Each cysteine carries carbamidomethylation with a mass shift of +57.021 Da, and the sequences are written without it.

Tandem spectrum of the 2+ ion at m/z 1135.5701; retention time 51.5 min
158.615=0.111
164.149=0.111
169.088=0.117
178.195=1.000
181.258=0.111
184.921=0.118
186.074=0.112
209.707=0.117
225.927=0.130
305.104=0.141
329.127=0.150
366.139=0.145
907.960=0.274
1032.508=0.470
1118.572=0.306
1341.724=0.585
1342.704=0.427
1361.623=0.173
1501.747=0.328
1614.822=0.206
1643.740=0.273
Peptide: AGKPACALCPLVGGTSTGGPATAR
Reliability: 60%
Competing matches: anything else, 40%
Neutral mass: 2269.126 Da
Ions assigned: 1341.72: y15; 1032.51: y12; 1501.75: y16; 1614.82: y17; 329.13: internal-PAC

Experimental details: This one is from Homo sapiens. Digestion: trypsin. Mass spectrometer: Orbitrap Fusion Lumos.